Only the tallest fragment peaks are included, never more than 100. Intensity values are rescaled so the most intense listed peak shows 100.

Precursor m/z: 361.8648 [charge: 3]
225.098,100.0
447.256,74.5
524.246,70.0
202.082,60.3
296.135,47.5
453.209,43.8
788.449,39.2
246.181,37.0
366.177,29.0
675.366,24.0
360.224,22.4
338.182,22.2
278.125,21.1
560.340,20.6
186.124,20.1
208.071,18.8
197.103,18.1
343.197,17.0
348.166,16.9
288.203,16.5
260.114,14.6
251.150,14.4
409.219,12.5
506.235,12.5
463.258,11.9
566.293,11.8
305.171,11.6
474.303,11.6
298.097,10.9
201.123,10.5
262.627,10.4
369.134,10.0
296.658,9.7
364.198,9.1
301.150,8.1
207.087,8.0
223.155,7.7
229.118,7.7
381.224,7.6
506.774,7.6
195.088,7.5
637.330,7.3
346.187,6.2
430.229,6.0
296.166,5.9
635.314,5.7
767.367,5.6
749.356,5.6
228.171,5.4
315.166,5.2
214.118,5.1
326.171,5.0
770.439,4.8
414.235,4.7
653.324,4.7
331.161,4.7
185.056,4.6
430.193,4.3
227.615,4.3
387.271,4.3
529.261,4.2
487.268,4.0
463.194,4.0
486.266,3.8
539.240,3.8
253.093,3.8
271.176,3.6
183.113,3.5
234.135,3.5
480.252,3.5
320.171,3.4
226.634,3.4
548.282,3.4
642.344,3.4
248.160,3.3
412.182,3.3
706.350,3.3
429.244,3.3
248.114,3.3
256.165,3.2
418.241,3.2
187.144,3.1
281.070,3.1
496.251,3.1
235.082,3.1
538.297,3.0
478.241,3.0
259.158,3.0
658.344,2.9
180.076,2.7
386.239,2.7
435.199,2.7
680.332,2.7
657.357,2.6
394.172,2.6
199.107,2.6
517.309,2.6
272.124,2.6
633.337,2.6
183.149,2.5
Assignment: ASHLDLSNVK
Conf.: 99%
Close rivals: none
PTMs: none | Molecular formula: C46H78N14O16 | Calculated mass: 1082.5720 Da | Precursor mass error: +0.5 ppm | Explained intensity: 73% | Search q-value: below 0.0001 | Protein's organism: Chaetomium thermophilum | Precursor neutral mass: 1082.573 Da
Peak annotations: y2 at 246.18; y3 at 360.22; y4 at 447.26; y5 at 560.34; y6 at 675.37; y7 at 788.45; y8²⁺ at 463.26; y9²⁺ at 506.77; b3 at 296.14; b4 at 409.22; b5 at 524.25; b5²⁺ at 262.63; b6 at 637.33; y2-H2O at 228.17; y3-NH3 at 343.20; y4-H2O at 429.24; y4-NH3 at 430.23; y6-H2O at 657.36; y6-NH3 at 658.34; y7-H2O at 770.44; b3-H2O at 278.13; b5-H2O at 506.24; b7-H2O at 706.35; a4 at 381.22; a5 at 496.25; int LS-H2O at 183.11; int NV-CO at 186.12; int SH-CO at 197.10; int LS at 201.12; int SN at 202.08; int SH-H2O at 207.09; int NV at 214.12; int HL-CO at 223.16; int SH at 225.10; int LD at 229.12; int HL at 251.15; int SNV at 301.15; int LSN at 315.17; int SHL-H2O at 320.17; int SHL at 338.18; int HLD at 366.18; int LSNV at 414.24; int DLSN at 430.19; int SHLD at 453.21

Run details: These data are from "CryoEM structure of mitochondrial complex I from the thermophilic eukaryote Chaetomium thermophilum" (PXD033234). The biological source of the sample is Thermochaetoides thermophila. Sample details: material: purified mitochondrial complex I. The protease used was trypsin. Fragmentation by HCD; spectra measured on Orbitrap Fusion Lumos.